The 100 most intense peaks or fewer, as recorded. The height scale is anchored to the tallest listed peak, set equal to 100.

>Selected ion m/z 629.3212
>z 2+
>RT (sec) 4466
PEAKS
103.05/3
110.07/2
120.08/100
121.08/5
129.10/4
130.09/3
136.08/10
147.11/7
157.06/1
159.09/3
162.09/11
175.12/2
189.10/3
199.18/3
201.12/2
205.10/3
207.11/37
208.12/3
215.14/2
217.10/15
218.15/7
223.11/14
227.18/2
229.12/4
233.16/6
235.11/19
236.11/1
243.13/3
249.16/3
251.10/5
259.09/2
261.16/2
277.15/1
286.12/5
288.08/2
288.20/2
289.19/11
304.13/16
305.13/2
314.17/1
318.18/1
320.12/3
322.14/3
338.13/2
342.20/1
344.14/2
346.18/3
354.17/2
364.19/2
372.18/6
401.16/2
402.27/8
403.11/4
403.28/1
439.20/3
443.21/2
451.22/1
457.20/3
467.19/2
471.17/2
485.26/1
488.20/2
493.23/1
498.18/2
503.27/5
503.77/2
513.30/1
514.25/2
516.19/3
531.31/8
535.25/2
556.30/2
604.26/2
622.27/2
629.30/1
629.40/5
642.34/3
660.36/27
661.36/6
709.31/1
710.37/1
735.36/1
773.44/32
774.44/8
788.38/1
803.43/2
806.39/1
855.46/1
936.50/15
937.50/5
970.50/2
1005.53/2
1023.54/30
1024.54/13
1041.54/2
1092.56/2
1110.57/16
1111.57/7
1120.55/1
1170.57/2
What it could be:
  FSSYLEELAAK - confident, 99%
Chemical formula: C58H88N12O19
Theoretical neutral mass: 1256.6289 Da
Intensity explained: 81%
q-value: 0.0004
Order not shown by the fragments: none
Matched peaks: immonium F = 120.08, immonium F+i = 121.08, y1-H2O = 129.10, y1-NH3 = 130.09, immonium Y = 136.08, y1 = 147.11, y2-NH3 = 201.12, a2 = 207.11, a2+i = 208.12, LE-CO internal = 215.14, b2-H2O = 217.10, y2 = 218.15, SY-CO internal = 223.11, b2 = 235.11, b2+i = 236.11, LE internal = 243.13, YL-CO internal = 249.16, SY internal = 251.10, YL internal = 277.15, y3 = 289.19, b3-H2O = 304.13, b3-H2O+i = 305.13, ELA internal = 314.17, SSY-H2O internal = 320.12, b3 = 322.14, SSY internal = 338.13, SYL-H2O internal = 346.18, LEE-H2O internal = 354.17, SYL internal = 364.19, LEE internal = 372.18, y4 = 402.27, y4+i = 403.28, EELA internal = 443.21, SSYL internal = 451.22, b4-H2O = 467.19, SYLE internal = 493.23, y9-H2O^2 = 503.27, y9-H2O^2+i = 503.77, y5-H2O = 513.30, y5 = 531.31, y6-H2O = 642.34, y6 = 660.36, y6+i = 661.36, y7 = 773.44, y7+i = 774.44, y8 = 936.50, y8+i = 937.50, y9-H2O = 1005.53, y9 = 1023.54, y9+i = 1024.54, y10-H2O = 1092.56, y10 = 1110.57, y10+i = 1111.57

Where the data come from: Derived from Methylocystis hydrogenophila. Sample details: strain: SC2; material: cells. Digestion protease: trypsin. The measurements were made on Q Exactive.